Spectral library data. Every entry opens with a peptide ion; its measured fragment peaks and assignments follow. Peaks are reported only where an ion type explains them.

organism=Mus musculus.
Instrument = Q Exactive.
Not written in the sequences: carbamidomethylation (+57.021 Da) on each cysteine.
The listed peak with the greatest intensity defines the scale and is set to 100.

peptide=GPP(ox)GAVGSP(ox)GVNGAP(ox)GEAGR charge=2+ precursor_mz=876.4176
-----
127.086 -- 99 a2
155.081 -- 56 b2
175.119 -- 4 y1
232.141 -- 5 y2
242.113 -- 16 internal-P(ox)GA
268.129 -- 15 b3
285.156 -- 4 internal-GAVG
297.155 -- 4 a4
299.134 -- 7 internal-GAP(ox)G
303.177 -- 16 y3
325.150 -- 13 b4
339.166 -- 12 internal-PP(ox)GA
368.192 -- 14 a5
396.187 -- 47 b5
398.203 -- 4 internal-P(ox)GAVG
438.233 -- 7 internal-PP(ox)GAV
467.258 -- 23 a6
495.255 -- 40 b6
552.276 -- 15 b7
602.290 -- 48 y6
621.298 -- 16 b8-H2O
639.307 -- 12 b8
730.347 -- 16 y8
844.393 -- 26 y9
1000.479 -- 3 y11
1113.526 -- 100 y12
1200.548 -- 21 y13
1257.580 -- 94 y14
1356.646 -- 40 y15
1427.678 -- 5 y16
1484.701 -- 15 y17
1597.755 -- 67 y18
-----
ID confidence: 95%